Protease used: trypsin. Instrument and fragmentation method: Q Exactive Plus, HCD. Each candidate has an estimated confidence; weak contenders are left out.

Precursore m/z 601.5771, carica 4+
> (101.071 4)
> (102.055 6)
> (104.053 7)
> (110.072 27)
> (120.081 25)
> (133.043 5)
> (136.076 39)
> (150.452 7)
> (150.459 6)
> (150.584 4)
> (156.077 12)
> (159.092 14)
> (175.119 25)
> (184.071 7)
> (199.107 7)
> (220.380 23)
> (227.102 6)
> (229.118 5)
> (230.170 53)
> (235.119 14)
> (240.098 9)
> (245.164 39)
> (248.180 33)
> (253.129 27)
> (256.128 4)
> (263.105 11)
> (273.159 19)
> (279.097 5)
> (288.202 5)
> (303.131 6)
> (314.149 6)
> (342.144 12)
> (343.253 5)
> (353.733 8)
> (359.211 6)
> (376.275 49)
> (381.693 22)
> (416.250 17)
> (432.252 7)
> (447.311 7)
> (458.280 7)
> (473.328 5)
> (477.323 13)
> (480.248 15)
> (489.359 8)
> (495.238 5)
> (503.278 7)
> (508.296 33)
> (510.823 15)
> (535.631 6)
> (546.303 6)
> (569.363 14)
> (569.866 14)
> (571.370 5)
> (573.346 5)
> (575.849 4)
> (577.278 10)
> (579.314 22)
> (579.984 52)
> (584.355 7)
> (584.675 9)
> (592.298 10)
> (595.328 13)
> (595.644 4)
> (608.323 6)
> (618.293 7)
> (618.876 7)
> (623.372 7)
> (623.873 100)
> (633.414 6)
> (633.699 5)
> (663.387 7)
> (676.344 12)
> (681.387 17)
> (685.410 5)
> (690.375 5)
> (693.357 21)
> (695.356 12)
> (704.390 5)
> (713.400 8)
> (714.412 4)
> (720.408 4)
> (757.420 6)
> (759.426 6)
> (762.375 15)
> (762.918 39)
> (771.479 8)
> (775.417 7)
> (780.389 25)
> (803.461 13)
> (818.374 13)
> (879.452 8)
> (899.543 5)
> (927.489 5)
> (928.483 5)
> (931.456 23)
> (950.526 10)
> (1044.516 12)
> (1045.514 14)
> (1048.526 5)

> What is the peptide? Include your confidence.
1. [+229.1629]-CFVNSVYDPEK[+229.1629]GETK[+229.1629] (confidence 0.99)

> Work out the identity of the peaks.
y1 376.28
y2 477.32
y4 663.39
y5++ 510.82
y7++ 623.87
y7+++ 416.25
y8++ 681.39
y9++ 762.92
b2 480.25
b3 579.31
b4 693.36
b5 780.39
b6 879.45
b5-H2O 762.38
imm E 102.06
imm F 120.08
imm Y 136.08
tag ion 230.17

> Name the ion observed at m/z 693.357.
Ion b4 is the peak at m/z 693.357: the first 4 residues (CFVN), charge 1+.

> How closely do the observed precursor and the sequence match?
Taking 601.5763 as the calculated m/z, the error equals +1.4 ppm.

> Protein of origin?
Adenylyl-sulfate reductase subunit alpha (DQK91_00230, A0A6P1ZPA3), residues 638 to 652.